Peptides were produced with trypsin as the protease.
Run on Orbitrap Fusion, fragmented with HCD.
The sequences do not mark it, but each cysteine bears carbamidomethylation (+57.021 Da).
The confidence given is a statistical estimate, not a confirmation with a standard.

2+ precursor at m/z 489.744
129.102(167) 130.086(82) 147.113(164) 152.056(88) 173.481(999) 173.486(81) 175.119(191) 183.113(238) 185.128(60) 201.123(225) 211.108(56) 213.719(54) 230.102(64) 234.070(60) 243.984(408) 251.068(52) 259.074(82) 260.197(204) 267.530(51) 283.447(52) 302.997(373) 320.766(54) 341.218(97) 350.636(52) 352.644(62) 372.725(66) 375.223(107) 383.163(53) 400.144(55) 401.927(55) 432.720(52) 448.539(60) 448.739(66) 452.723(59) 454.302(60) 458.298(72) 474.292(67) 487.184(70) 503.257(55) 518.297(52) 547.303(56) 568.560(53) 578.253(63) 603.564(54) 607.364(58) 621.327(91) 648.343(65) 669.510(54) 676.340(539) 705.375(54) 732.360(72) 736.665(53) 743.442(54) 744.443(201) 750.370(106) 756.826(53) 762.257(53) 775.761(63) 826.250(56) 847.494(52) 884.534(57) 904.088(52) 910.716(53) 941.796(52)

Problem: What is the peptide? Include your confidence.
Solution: EVEM[Oxidation]VDIK (99%)

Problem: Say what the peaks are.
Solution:
| m/z | ion |
|---|---|
| 129.102 | y1-H2O+ |
| 130.086 | y1-NH3+ |
| 147.113 | y1+ |
| 201.123 | a2+ |
| 211.108 | b2-H2O+ |
| 260.197 | y2+ |
| 375.223 | y3+ |
| 474.292 | y4+ |
| 487.184 | b4-H2O+ |
| 621.327 | y5+ |
| 732.360 | y6-H2O+ |
| 750.370 | y6+ |

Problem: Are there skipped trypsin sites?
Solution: Zero missed sites.

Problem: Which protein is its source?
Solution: Nucleoside diphosphate kinase (CHLRE_12g558700v5, A8JGW5), residues 34 to 41.

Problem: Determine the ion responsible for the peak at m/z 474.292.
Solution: m/z 474.292 is due to y4+, that is, the last 4 residues (VDIK), charge 1+.

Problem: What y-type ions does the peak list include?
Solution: y1, y2, y3, y4, y5 and y6.